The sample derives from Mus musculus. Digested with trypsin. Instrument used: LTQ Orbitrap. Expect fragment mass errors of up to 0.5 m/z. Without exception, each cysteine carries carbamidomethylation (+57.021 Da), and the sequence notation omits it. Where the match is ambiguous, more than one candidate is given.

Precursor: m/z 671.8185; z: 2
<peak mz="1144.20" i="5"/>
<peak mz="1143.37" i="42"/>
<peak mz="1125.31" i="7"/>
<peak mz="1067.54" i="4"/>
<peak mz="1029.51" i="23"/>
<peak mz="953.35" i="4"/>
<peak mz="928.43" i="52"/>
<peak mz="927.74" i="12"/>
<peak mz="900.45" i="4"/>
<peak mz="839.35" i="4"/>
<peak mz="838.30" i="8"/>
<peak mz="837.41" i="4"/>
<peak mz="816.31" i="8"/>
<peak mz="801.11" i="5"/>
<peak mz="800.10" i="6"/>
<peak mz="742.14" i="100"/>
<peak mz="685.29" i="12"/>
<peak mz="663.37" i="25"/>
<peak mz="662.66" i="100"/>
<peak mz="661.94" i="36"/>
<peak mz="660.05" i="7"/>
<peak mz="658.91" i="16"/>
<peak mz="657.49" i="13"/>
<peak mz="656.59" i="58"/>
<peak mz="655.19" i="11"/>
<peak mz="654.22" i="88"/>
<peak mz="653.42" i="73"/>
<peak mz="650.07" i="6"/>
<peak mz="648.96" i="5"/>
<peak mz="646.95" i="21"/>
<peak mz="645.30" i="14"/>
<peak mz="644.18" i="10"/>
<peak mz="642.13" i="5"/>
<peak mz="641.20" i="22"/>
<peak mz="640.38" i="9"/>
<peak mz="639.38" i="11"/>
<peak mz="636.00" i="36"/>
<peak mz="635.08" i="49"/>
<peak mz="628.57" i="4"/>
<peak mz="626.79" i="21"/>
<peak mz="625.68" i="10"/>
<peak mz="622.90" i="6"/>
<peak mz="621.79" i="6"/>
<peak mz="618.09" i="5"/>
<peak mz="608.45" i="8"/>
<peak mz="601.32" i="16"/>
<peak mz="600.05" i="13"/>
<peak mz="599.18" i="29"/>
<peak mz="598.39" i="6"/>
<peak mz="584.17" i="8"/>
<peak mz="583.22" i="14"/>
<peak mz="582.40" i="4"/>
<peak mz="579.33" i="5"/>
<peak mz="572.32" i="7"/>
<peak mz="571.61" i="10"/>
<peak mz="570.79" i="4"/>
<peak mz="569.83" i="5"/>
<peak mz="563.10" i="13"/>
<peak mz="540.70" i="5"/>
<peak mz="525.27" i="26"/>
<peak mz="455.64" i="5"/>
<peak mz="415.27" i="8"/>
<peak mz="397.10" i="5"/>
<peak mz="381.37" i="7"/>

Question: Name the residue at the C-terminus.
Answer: R (arginine).

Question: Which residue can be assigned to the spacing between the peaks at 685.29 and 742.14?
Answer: Difference 56.85, in line with glycine (G) (residue mass 57.02).

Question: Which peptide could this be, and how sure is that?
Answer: AQNTWGCGSSLR[Label:13C(6)]
Reliability: very high, 99%

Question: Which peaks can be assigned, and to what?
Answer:
381.37  y3
525.27  y5
685.29  y6
742.14  y7
928.43  y8
1029.51  y9
1143.37  y10
572.32  y10^2+
415.27  b4
601.32  b5
397.10  b4-H2O
583.22  b5-H2O
641.20  b6-NH3
662.66  precursor-H2O^2+
642.13  b6-NH3 isotope
1144.20  y10 isotope

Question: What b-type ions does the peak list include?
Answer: b4 and b5.

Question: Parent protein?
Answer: Prelamin-A/C (Lmna, P48678), residues 516 to 527.

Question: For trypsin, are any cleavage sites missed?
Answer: Count: 0.

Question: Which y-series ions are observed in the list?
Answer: y3, y5, y6, y7, y8, y9 and y10.